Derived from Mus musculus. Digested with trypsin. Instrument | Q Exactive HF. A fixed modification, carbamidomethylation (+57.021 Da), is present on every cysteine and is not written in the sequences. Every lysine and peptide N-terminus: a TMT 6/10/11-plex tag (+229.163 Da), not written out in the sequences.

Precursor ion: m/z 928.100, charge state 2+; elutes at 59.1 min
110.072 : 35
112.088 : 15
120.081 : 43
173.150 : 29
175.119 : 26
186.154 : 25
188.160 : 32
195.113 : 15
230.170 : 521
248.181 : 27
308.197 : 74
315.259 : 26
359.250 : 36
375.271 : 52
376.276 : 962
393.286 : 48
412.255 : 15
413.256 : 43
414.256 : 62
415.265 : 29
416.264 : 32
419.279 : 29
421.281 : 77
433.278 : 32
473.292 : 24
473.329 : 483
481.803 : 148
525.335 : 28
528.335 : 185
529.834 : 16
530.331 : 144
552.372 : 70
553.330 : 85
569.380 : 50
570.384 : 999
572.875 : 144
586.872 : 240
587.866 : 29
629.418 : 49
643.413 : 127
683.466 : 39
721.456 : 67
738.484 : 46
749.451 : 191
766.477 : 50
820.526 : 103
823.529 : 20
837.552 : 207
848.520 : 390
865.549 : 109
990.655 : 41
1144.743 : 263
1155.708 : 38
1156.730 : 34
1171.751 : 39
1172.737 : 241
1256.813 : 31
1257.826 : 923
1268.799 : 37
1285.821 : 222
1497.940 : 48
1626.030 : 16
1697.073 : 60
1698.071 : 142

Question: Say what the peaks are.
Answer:
- 112.088: imm. R-NH3
- 195.113: internal-PP
- 230.170: whole tag
- 308.197: internal-PPL
- 359.250: y1-NH3
- 376.276: y1
- 414.256: b2
- 421.281: internal-PPLI
- 433.278: b6++
- 473.292: b7-NH3++
- 473.329: y2
- 481.803: b7++
- 530.331: b8++
- 552.372: y3-H2O
- 553.330: b3-NH3
- 570.384: y3
- 586.872: b9++
- 643.413: b10++
- 683.466: y4
- 738.484: a5
- 749.451: b5-NH3
- 766.477: b5
- 837.552: a6
- 848.520: b6-NH3
- 865.549: b6
- 990.655: y7
- 1144.743: a9
- 1155.708: b9-NH3
- 1172.737: b9
- 1257.826: a10
- 1268.799: b10-NH3
- 1285.821: b10

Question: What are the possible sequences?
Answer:
1. PSRPVVPPLIPPK (confidence 0.99)

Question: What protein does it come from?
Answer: Troponin T, slow skeletal muscle (Tnnt1, O88346), residues 42 to 54.

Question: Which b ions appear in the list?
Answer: b2, b5, b6, b7, b8, b9 and b10.

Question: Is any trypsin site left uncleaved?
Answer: Missed cleavages: none.